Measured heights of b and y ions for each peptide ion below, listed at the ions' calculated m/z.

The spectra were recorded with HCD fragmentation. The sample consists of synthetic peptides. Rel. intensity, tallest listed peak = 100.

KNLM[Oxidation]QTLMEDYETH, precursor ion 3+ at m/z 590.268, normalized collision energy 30
<peaks>
156.077 100 [y1]
924.340 24 [y7]
793.300 23 [y6]
257.124 20 [y2]
664.257 18 [y5]
732.371 17 [b6]
845.455 17 [b7]
366.689 15 [b6^2]
549.230 10 [y4]
503.265 7 [b4]
386.167 6 [y3]
631.323 6 [b5]
462.674 4 [y7^2]
1037.424 4 [y8]
316.165 2 [b5^2]
356.229 2 [b3]
976.495 2 [b8]
275.119 1 [y4^2]
423.231 1 [b7^2]
</peaks>

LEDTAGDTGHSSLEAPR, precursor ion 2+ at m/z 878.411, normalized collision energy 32
<peaks>
1226.576 100 [y12]
759.400 85 [y7]
1054.528 79 [y10]
953.480 75 [y9]
343.209 69 [y3]
699.834 51 [y14^2]
896.458 46 [y8]
757.348 45 [y15^2]
272.172 44 [y2]
672.367 42 [y6]
1297.613 41 [y13]
243.134 37 [b2]
649.310 35 [y13^2]
613.792 34 [y12^2]
358.161 33 [b3]
472.251 28 [y4]
1169.555 26 [y11]
527.767 22 [y10^2]
459.209 19 [b4]
821.869 19 [y16^2]
1513.688 18 [y15]
175.119 16 [y1]
448.733 12 [y8^2]
1413.613 12 [b14]
702.294 11 [b7]
1398.661 11 [y14]
585.336 10 [y5]
997.422 10 [b10]
530.246 9 [b5]
1171.486 9 [b12]
1084.454 8 [b11]
1284.570 7 [b13]
477.244 5 [y9^2]
587.267 4 [b6]
803.342 4 [b8]
1484.650 4 [b15]
</peaks>

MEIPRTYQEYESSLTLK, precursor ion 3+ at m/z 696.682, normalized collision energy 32
<peaks>
261.090 100 [b2]
857.936 73 [y14^2]
914.478 32 [y15^2]
147.113 21 [y1]
648.393 21 [y6]
260.197 17 [y2]
361.245 17 [y3]
978.999 16 [y16^2]
777.435 15 [y7]
940.499 13 [y8]
1148.541 11 [b9]
374.174 7 [b3]
1069.541 7 [y9]
561.361 6 [y5]
1019.498 6 [b8]
474.329 5 [y4]
891.439 5 [b7]
1311.604 3 [b10]
510.253 2 [b8^2]
470.753 1 [y8^2]
574.774 1 [b9^2]
971.467 1 [b16^2]
</peaks>

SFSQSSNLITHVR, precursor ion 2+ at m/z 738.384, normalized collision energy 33
<peaks>
1026.569 100 [y9]
512.294 82 [y4]
235.108 54 [b2]
625.378 51 [y5]
939.537 51 [y8]
1241.660 38 [y11]
852.505 34 [y7]
411.246 32 [y3]
175.119 27 [y1]
621.333 25 [y11^2]
1154.628 19 [y10]
274.187 18 [y2]
322.140 14 [b3]
851.389 9 [b8]
450.198 5 [b4]
513.788 5 [y9^2]
537.230 5 [b5]
577.817 5 [y10^2]
694.868 4 [y12^2]
</peaks>

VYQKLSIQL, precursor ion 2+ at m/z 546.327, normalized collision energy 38
<peaks>
132.102 100 [y1]
263.139 70 [b2]
719.409 56 [b6]
391.198 52 [b3]
260.160 49 [y2]
632.377 36 [b5]
829.514 17 [y7]
832.493 9 [b7]
</peaks>

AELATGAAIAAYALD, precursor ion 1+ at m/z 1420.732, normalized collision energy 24
<peaks>
1174.610 100 [b13]
1103.573 89 [b12]
940.510 82 [b11]
798.436 70 [b9]
869.473 67 [b10]
1287.694 51 [b14]
685.352 44 [b8]
614.314 14 [b7]
736.388 10 [y7]
807.425 6 [y8]
935.483 6 [y10]
1036.531 5 [y11]
623.304 4 [y6]
</peaks>

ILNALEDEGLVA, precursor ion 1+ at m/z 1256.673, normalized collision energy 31
<peaks>
412.255 100 [b4]
955.473 55 [b9]
341.218 41 [b3]
525.340 29 [b5]
769.409 21 [b7]
654.382 18 [b6]
227.175 14 [b2]
898.452 14 [b8]
1068.557 13 [b10]
</peaks>

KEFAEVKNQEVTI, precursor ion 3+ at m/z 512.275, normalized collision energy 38
<peaks>
233.150 100 [y2]
132.102 87 [y1]
704.361 34 [b6]
605.293 28 [b5]
258.145 16 [b2]
405.213 16 [b3]
476.250 16 [b4]
537.783 9 [b9^2]
602.304 8 [b10^2]
473.753 6 [b8^2]
832.456 6 [b7]
639.340 1 [y11^2]
703.362 1 [y6]
1074.558 1 [b9]
</peaks>

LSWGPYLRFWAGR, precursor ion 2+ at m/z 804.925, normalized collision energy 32
<peaks>
175.119 100 [y1]
201.123 66 [b2]
704.867 52 [y11^2]
748.383 46 [y12^2]
611.828 41 [y10^2]
636.325 41 [y5]
1434.732 35 [b12]
303.178 31 [y3]
489.257 26 [y4]
583.317 22 [y9^2]
232.140 19 [y2]
1222.648 18 [y10]
444.224 12 [b4]
973.525 12 [b8]
</peaks>

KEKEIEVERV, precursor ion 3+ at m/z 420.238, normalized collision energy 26
<peaks>
502.298 100 [y4]
631.341 68 [y5]
403.230 61 [y3]
565.806 25 [y9^2]
274.187 11 [y2]
744.425 10 [y6]
251.653 9 [y4^2]
873.468 9 [y7]
258.145 8 [b2]
314.687 8 [b5^2]
515.282 8 [b4]
379.208 7 [b6^2]
501.285 7 [y8^2]
757.409 7 [b6]
628.366 4 [b5]
428.742 3 [b7^2]
118.086 2 [y1]
372.716 2 [y6^2]
571.314 2 [b9^2]
386.240 1 [b3]
</peaks>

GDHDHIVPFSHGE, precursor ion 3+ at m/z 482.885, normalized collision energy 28
<peaks>
673.294 100 [y6]
338.146 57 [b6^2]
337.151 50 [y6^2]
562.200 49 [b5]
387.680 39 [b7^2]
675.284 38 [b6]
429.173 14 [y4]
342.141 13 [y3]
148.060 11 [y1]
774.353 11 [b7]
576.241 9 [y5]
772.362 7 [y7]
281.604 6 [b5^2]
386.685 4 [y7^2]
425.142 4 [b4]
205.082 3 [y2]
</peaks>